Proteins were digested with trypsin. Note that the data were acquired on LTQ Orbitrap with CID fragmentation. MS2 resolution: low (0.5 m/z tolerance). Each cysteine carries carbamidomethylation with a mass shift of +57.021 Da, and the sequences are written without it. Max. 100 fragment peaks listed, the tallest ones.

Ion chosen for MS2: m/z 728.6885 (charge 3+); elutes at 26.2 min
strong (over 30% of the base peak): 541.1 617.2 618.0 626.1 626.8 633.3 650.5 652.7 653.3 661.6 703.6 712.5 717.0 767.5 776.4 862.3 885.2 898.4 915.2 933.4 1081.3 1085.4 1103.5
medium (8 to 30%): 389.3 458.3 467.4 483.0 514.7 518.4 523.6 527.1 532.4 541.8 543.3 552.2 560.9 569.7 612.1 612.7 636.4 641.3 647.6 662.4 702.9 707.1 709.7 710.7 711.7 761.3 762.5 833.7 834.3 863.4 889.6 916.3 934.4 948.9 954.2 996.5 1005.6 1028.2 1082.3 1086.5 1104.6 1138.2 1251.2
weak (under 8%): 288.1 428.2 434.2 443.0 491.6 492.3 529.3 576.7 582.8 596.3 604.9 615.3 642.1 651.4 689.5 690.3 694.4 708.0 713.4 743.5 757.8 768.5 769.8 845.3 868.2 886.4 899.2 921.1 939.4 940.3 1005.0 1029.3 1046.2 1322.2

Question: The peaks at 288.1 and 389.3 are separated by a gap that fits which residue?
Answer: The residue mass of threonine (T) is 101.0, which matches the gap of 101.2.

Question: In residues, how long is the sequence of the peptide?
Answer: Length: 19 residues.

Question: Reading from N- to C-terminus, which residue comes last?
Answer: The residue is arginine (R).

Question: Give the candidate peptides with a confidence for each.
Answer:
* VCHLNTCPVGIATQDETLR, 99%

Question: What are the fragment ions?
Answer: 626.1 is b11++; 933.4 is y8; 862.3 is y7; 661.6 is b12++; 885.2 is b7; 541.1 is b9++; 776.4 is b14++; 712.5 is b13++; 898.4 is b16++; 767.5 is b14-H2O++; 650.5 is y12++; 1103.5 is y10; 1081.3 is b9; 633.3 is y5; 569.7 is b10++; 761.3 is y6; 948.9 is b17++; 543.3 is y10-H2O++; 1005.6 is b18++; 996.5 is b18-H2O++; 889.6 is b16-H2O++; 560.9 is b10-H2O++; 934.4 is y8 isotope; 863.4 is y7 isotope; 1082.3 is b9 isotope; 833.7 is b15++; 552.2 is y10++; 518.4 is y4; 389.3 is y3; 1104.6 is y10 isotope; 762.5 is y6 isotope; 467.4 is y8++; 523.6 is y9++; 886.4 is b7 isotope; 868.2 is b7-NH3; 615.3 is y5-H2O; 845.3 is y7-NH3; 288.1 is y2

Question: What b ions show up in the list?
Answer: b7, b9, b10, b11, b12, b13, b14, b15, b16, b17 and b18.

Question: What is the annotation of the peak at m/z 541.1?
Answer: The identity of the m/z 541.1 peak is b9++: the first 9 residues (VCHLNTCPV), charge 2+.